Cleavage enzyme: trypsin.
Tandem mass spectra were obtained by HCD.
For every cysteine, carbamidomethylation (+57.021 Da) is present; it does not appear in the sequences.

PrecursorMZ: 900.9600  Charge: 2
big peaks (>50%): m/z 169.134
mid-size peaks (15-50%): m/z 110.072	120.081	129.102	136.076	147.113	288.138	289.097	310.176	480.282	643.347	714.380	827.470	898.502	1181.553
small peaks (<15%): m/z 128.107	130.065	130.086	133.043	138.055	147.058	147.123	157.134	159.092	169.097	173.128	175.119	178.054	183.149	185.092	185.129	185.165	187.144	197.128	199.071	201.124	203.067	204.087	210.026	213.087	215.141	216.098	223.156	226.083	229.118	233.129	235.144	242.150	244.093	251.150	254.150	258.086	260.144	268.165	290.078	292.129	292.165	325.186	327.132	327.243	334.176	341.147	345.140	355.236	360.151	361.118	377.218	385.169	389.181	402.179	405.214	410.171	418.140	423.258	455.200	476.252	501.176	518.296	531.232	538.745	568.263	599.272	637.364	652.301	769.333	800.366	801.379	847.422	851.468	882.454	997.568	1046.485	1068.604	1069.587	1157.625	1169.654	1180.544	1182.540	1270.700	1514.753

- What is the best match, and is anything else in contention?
  (+43.01)-LMNETTAVALAYGIYK, very high

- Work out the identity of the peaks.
  129.102 a1 | 130.086 y1-NH3 | 136.076 Y immonium | 147.113 y1 | 157.134 internal AL-CO | 185.129 internal AL | 216.098 internal NE-CO | 226.083 internal NE-H2O | 242.150 internal AVA | 244.093 internal NE | 260.144 a2 | 288.138 b2 | 292.129 internal AYG | 292.165 y2-H2O | 310.176 y2 | 327.132 internal NET-H2O | 334.176 internal YGI | 345.140 internal NET | 355.236 internal AVAL | 402.179 b3 | 405.214 internal LAYG | 423.258 y3 | 480.282 y4 | 643.347 y5 | 714.380 y6 | 827.470 y7 | 898.502 y8 | 997.568 y9 | 1068.604 y10 | 1169.654 y11 | 1270.700 y12

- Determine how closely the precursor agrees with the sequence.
  The calculated m/z equals 900.9637; accordingly, the error equals -4.1 ppm.